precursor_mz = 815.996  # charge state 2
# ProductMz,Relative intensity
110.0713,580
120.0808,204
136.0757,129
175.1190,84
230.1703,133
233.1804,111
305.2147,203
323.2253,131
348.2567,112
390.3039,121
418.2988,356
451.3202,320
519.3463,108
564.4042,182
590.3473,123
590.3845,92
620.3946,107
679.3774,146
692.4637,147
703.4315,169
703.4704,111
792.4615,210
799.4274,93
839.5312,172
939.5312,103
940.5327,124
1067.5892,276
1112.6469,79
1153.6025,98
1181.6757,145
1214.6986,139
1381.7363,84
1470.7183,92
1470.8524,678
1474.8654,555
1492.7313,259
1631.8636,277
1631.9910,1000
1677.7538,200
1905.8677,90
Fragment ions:
451.3202  y(1)
564.4042  y(2)
692.4637  y(3)
839.5312  y(4)
1112.6469  y(6)
418.2988  b(1)
519.3463  b(2)
679.3774  b(3)
792.4615  b(4)
939.5312  b(5)
1067.5892  b(6)
390.3039  a(1)
120.0808  F immonium
305.2147  tag ion
Top hit: [+304.2071]-LTC[+57.0215]LFQLK[+304.2071] (prob. 99%)
Chemical formula: C63[13C]14H129N13[15N]4O18S; Monoisotopic mass: 1629.9773 Da; From protein: Ubiquitin-protein ligase E3C (Ube3c, D3ZHB7); Protein positions: 138-145; Observed mass: 1629.977 Da

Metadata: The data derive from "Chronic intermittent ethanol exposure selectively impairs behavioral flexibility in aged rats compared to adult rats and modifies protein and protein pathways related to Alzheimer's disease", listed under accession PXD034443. The sample was sourced from Rattus norvegicus. Conditions of this sample: material: hippocampus; time: aged (70 weeks old at start); tmt mix: ethanol gavage and water gavage rats; fraction: 6. The proteins had been digested by trypsin. Which instrument? Q Exactive HF.